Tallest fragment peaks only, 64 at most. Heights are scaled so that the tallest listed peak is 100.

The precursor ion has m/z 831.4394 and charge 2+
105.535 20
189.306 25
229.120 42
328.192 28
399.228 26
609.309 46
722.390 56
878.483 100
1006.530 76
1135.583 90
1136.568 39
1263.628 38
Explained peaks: y5 (609.309), y6 (722.390), y8 (878.483), y9 (1006.530), y10 (1135.583), y11 (1263.628), b2 (229.120), b3 (328.192), b4 (399.228)
Suggested sequence: IDVAQEQGVITAFDR (0.90)
Calculated mass: 1660.8420 Da
Precursor error: +13.3 ppm
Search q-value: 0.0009
Measured neutral mass: 1660.864 Da
Cleavage: one end was not made by the enzyme
Order taken from the database: I1-D2, G8-V9, T11-R15

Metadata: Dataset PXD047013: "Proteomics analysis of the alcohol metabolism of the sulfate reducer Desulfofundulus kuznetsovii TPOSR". Taxonomy: Desulfofundulus sp. TPOSR. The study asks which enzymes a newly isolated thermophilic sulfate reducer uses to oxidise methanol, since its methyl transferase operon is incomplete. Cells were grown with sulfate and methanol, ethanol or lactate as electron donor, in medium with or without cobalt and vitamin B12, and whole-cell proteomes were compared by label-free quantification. Sample conditions: strain: TPOSR (DSM 110707); genome: GCF_011393055.1; material: cells; treatment: methanol (20 mM) as electron donor; time: mid-exponential phase. The protease here was trypsin. The measurements used Orbitrap Exploris 480 as the mass spectrometer and HCD for fragmentation.